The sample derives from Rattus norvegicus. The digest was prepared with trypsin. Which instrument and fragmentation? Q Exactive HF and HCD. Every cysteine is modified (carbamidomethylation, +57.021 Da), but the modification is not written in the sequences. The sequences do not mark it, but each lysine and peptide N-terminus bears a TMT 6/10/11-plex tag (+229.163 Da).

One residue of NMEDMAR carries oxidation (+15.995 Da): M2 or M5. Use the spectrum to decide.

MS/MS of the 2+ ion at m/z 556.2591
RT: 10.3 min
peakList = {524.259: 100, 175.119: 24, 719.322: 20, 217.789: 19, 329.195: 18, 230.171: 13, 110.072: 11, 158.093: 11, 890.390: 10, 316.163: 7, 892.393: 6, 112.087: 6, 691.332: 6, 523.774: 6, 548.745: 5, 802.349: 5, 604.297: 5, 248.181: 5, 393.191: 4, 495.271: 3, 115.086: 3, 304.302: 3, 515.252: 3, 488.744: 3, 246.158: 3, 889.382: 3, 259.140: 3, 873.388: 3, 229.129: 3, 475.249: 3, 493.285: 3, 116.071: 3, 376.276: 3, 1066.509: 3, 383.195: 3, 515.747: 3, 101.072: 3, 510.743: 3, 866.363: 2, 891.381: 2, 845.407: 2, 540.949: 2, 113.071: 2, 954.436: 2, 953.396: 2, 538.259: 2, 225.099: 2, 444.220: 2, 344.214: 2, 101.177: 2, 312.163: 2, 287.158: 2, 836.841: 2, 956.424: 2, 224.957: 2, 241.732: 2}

The modified residue is M5: NMEDM[Oxidation]AR. The fragment evidence, y3 at 393.191, b3 at 604.297 and b4 at 719.322, agrees with M5 but not with M2.

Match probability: 0.99
Peak annotations: immonium R-NH3 (112.087); y1-NH3 (158.093); y1 (175.119); y2-NH3 (229.129); cleaved tag (230.171); y2 (246.158); y3-CH4SO (329.195); b1 (344.214); y3 (393.191); y4-CH4SO (444.220); b2 (475.249); prec-CH4SO++ (524.259); b3 (604.297); a4 (691.332); b4 (719.322); b5 (866.363)